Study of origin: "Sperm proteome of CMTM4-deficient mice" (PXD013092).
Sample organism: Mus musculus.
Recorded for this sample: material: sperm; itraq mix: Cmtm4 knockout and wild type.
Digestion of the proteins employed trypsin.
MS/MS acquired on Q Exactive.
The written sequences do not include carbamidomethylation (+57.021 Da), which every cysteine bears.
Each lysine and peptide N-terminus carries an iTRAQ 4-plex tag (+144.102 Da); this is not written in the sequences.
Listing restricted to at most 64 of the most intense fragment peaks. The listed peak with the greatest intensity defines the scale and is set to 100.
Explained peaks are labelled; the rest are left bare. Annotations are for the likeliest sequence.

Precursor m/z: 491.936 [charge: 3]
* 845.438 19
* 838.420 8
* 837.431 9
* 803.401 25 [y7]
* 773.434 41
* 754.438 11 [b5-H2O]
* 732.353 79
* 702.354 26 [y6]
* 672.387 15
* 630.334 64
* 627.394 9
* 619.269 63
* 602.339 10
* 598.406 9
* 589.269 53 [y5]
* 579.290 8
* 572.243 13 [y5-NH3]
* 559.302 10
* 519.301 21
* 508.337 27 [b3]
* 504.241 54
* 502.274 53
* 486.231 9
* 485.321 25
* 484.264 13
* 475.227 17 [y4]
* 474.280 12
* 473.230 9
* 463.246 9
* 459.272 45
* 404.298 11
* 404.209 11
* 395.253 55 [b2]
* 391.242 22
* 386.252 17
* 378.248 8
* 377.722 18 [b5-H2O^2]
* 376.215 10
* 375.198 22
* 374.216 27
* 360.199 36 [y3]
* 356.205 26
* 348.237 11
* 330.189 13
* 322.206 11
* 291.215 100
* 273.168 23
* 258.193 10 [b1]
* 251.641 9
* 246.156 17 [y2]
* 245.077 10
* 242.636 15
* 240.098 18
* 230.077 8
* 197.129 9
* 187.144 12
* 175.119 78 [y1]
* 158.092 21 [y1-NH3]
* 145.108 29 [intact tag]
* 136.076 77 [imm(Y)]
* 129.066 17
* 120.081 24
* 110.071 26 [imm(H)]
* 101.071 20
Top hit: IHLYTLNDNAR
Match confidence: secure
Modifications: only the fixed ones
Monoisotopic mass: 1472.7858 Da
Matched intensity: 34%
Species: Mus musculus
Observed mass: 1472.786 Da